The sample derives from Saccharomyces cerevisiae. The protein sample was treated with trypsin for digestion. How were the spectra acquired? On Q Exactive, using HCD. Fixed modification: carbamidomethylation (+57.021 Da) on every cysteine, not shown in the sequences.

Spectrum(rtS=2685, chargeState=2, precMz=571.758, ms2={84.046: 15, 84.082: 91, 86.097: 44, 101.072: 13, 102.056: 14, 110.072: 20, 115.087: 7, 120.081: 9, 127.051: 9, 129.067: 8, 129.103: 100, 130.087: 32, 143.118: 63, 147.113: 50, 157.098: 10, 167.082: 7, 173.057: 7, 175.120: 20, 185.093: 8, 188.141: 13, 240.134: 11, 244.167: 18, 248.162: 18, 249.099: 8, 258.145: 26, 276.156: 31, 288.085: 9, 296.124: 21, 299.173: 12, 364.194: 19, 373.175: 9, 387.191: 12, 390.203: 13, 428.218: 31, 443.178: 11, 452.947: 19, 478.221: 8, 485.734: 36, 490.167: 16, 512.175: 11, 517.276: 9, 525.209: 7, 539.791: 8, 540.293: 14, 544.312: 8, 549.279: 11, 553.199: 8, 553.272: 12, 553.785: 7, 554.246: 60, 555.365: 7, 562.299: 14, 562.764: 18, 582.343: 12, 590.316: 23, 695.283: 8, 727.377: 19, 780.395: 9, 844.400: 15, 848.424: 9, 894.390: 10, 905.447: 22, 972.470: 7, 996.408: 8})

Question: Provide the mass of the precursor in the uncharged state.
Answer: Result 1141.501 Da; calc: (m/z − 1.00728) × 2.

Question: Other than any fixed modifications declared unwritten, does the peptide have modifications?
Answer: No, none to report.

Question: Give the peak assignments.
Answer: y1+ 147.113, y2+ 276.156, y3+ 390.203, y5+ 590.316, y6+ 727.377, y6++ 364.194, y8++ 428.218, y9++ 485.734, b2+ 173.057, b3+ 288.085, b6+ 553.199, b10+ 996.408, y1-H2O+ 129.103, y1-NH3+ 130.087, y2-H2O+ 258.145, y3-NH3+ 373.175, y7-H2O+ 780.395, a6+ 525.209, Imm-E-H2O 84.046, Imm-K-NH3 84.082, Imm-L/I 86.097, Imm-E 102.056, Imm-H 110.072

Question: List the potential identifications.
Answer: GDDGAHSINEK
Estimated confidence: 0.99

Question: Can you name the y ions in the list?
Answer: y1, y2, y3, y5, y6, y8 and y9.

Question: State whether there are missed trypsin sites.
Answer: No site was missed.

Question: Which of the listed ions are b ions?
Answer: b2, b3, b6 and b10.

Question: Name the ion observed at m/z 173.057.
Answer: The peak at m/z 173.057 is the ion b2+, which here means the first 2 residues (GD), charge 1+.